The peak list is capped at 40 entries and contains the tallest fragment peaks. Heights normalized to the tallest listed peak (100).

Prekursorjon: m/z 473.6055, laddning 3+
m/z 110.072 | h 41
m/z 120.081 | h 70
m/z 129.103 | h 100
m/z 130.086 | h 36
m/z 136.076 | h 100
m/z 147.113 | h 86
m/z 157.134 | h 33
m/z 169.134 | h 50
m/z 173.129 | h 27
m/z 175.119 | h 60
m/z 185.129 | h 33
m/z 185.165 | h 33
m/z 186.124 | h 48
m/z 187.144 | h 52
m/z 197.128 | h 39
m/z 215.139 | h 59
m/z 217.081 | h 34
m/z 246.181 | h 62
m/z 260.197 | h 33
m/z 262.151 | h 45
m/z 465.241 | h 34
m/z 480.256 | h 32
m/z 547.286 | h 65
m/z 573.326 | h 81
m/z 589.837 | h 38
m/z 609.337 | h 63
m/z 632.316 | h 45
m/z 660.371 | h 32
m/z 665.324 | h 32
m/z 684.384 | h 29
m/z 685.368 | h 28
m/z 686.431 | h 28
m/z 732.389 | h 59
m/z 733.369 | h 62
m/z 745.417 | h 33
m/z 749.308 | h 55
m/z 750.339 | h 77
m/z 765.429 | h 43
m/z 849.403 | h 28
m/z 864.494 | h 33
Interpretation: IAEAAVVGVPHDIK
Confidence: 90%
Also possible: none
Precursor mass error: +1.2 ppm; Intensity explained: 26%; Cleavages seen: 6 of 13; Protein: Acetyl-coenzyme A synthetase (acsA, Q9KV59); Location: 542-555; Observed mass: 1417.795 Da; Order not fixed by the main ion series: I1-A2, E3-V6, G8-V9, P10-D12
Peak assignments:
147.113  y1
260.197  y2
609.337  y5
765.429  y7
864.494  y8
185.129  b2
129.103  y1-H2O
130.086  y1-NH3
157.134  a2
110.072  immonium H

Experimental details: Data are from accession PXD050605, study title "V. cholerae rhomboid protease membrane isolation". Source species: Vibrio cholerae O1 biovar El Tor str. N16961. Sample details: strain: N16961; material: membrane fraction; fraction: gel band 10. The sample was digested using trypsin. Note that the instrument was Orbitrap Fusion Lumos.